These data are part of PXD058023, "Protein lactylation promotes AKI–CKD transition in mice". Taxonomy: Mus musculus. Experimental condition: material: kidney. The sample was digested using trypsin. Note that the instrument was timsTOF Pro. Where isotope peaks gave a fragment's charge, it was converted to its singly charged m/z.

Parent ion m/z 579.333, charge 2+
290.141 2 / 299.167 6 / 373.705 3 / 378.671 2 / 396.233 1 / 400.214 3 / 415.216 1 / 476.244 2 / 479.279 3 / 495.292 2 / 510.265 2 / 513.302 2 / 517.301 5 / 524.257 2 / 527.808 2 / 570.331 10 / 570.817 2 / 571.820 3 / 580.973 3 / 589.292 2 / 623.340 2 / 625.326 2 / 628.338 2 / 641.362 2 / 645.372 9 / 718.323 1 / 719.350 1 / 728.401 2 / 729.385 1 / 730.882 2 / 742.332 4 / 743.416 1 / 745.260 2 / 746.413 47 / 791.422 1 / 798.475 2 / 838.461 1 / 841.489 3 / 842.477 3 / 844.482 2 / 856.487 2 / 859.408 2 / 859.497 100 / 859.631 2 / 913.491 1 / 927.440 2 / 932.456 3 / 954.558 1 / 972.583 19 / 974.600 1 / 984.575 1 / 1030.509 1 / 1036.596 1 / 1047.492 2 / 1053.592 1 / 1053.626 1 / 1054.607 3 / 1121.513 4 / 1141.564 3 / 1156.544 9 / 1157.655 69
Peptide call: NAILTQK(hib)QR (confidence 0.90)
Elemental formula: C49H88N16O16; Calculated mass: 1156.6564 Da; Protein's organism: Mus musculus
Fragment matches: 859.497 is y6; 1157.655 is p; 746.413 is y5; 972.583 is y7; 570.331 is p-18(2+); 645.372 is y4; 299.167 is b3; 517.301 is y3; 841.489 is y6-18; 842.477 is y6-17; 373.705 is y5(2+); 513.302 is b5; 570.817 is p-17(2+); 641.362 is b6; 623.340 is b6-18; 495.292 is b5-18; 628.338 is y4-17; 728.401 is y5-18; 838.461 is b7-17; 954.558 is y7-18; 729.385 is y5-17